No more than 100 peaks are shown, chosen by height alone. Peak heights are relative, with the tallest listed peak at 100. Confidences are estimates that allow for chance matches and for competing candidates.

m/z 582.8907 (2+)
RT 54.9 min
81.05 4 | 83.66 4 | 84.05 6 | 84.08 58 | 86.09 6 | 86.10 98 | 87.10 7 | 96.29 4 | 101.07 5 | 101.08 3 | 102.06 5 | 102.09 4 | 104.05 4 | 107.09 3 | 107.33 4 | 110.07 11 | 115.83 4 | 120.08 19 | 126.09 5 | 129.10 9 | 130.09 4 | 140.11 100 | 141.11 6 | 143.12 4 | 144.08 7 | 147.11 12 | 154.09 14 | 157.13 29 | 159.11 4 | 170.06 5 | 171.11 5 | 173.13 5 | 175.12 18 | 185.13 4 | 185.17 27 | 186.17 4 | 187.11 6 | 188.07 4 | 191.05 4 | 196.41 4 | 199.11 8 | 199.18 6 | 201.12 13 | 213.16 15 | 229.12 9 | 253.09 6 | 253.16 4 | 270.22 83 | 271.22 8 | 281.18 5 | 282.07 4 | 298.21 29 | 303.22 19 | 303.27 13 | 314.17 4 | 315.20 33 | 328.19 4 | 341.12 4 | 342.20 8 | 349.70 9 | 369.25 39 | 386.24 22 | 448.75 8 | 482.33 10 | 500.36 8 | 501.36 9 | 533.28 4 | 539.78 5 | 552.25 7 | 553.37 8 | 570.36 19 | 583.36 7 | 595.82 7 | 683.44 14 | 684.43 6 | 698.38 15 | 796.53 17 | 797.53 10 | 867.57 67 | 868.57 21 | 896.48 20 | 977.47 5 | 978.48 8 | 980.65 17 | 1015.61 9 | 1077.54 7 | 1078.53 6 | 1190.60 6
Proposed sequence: K(prop)LALLK(prop)APAK
Conf.: very likely
Competing matches: none
Modified residues: propionylation on K1 and propionylation on K6
Formula: C56H101N13O13
Precursor error: +2.3 ppm
Backbone bonds with an ion: 8 of 9
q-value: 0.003
Protein: Leydig cell tumor 10 kDa protein homolog (C19orf53, Q9UNZ5)
Position in protein: 76-85
Precursor neutral mass: 1163.767 Da
Peak identities: 84.08 is Imm-K-NH3, 86.10 is Imm-L/I, 87.10 is Imm-L/I iso1, 129.10 is y1-H2O, 130.09 is y1-NH3, 147.11 is y1, 157.13 is a1, 185.13 is int LA, 201.12 is y2-NH3, 270.22 is a2, 271.22 is a2 iso1, 281.18 is b2-NH3, 298.21 is b2, 315.20 is y3, 369.25 is b3, 386.24 is y4, 482.33 is b4, 570.36 is y5, 683.44 is y6, 796.53 is y7, 867.57 is y8, 868.57 is y8 iso1, 980.65 is y9

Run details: Sample source (organism): Homo sapiens. Experimental condition: strain: U2OS; material: cells (histone gel bands from total extract). Enzymatic digestion was performed using trypsin. How were the spectra acquired? On Q Exactive HF, using HCD.